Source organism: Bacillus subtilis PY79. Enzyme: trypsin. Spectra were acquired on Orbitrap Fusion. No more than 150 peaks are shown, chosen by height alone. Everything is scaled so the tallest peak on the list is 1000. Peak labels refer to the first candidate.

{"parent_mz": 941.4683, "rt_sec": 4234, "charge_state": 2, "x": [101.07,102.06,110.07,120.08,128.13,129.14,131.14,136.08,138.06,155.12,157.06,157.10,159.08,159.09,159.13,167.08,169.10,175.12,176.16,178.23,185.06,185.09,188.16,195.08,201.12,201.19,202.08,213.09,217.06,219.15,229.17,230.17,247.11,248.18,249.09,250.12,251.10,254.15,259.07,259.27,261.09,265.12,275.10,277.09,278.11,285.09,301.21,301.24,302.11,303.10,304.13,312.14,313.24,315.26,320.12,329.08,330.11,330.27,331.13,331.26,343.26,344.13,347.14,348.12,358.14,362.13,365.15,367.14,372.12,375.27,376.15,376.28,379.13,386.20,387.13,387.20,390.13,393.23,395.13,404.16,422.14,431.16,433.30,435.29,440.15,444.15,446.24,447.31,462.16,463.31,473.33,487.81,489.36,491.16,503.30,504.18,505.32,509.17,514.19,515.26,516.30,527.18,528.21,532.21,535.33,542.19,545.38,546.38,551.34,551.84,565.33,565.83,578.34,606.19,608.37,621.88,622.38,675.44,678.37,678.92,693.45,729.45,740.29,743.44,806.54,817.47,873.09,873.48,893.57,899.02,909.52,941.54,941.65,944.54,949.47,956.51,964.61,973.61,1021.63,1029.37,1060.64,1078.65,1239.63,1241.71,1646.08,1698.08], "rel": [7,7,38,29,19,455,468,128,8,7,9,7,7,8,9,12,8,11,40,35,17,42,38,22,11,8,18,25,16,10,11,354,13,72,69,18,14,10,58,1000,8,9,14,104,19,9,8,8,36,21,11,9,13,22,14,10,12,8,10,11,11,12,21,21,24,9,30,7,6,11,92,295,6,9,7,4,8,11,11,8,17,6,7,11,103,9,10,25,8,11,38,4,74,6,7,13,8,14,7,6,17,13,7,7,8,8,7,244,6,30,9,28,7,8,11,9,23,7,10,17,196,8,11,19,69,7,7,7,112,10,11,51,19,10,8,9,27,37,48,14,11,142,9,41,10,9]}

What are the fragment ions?
102.06 imm(E) | 120.08 imm(F) | 128.13 reporter | 129.14 reporter | 131.14 reporter | 136.08 imm(Y) | 159.08 internal AS | 201.12 internal SL | 202.08 internal SN | 213.09 b2-CH4SO | 230.17 cleaved tag | 249.09 a2 | 250.12 internal NY-CO | 251.10 internal YS | 259.07 b2-H2O | 277.09 b2 | 278.11 internal NY | 347.14 internal YSN-H2O | 365.15 internal YSN | 376.15 b3-CH4SO | 376.28 y1 | 422.14 b3-H2O | 440.15 b3 | 489.36 y2 | 509.17 b4-H2O | 527.18 b4 | 528.21 internal YSNY | 546.38 y3 | 675.44 y4-H2O | 693.45 y4 | 740.29 b6-CH4SO | 806.54 y5 | 893.57 y6 | 964.61 y7 | 1021.63 y8 | 1060.64 y9-H2O | 1078.65 y9 | 1241.71 y10

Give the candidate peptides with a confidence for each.
* M[+15.9949]EYSNYGGASLFGLK[+229.1629], 0.99

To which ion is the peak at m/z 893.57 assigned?
Identity of m/z 893.57: y6 - the last 6 residues (SLFGLK), charge 1+.

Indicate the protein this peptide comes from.
Phosphate acyltransferase (plsX, P71018), residues 274 to 288.

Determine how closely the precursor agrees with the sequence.
Expected m/z 941.4663; deviation +2.1 ppm.